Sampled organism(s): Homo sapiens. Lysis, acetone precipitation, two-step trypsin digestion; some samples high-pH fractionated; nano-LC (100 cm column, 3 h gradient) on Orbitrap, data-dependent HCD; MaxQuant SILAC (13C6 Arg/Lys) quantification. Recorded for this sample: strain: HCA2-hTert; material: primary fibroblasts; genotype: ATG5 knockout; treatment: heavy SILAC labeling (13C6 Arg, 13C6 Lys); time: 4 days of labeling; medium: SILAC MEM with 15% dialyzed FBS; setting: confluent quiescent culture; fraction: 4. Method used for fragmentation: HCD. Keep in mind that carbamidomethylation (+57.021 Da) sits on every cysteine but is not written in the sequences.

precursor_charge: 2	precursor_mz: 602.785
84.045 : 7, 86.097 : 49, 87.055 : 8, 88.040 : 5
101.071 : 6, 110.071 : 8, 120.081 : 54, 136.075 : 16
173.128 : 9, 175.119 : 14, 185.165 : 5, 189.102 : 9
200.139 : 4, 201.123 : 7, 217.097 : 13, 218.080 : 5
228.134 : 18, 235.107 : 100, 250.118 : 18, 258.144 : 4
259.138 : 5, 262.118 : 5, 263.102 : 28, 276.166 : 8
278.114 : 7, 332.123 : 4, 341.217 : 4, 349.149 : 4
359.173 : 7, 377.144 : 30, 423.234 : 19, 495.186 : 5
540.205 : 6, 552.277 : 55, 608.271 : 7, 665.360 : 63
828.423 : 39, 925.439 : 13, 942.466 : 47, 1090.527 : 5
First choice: N[Deamidated]FNYIEFTR
Estimated probability: 99%
PTMs: deamidation on N1
Molecular formula: C56H77N13O17
Calculated monoisotopic mass: 1203.5560 Da
Share of listed intensity explained: 83%
Bond coverage: 7 of 8
Order taken from the database: N1-F2
Fragment ions: 84.045: E-H2O immonium, 86.097: L/I immonium, 87.055: N immonium, 88.040: a1, 120.081: F immonium, 136.075: Y immonium, 175.119: y1, 235.107: a2, 250.118: NY-CO internal, 259.138: y2-NH3, 262.118: FN internal, 263.102: b2, 276.166: y2, 278.114: NY internal, 349.149: a3, 377.144: b3, 423.234: y3, 540.205: b4, 552.277: y4, 665.360: y5, 828.423: y6, 925.439: y7-NH3, 942.466: y7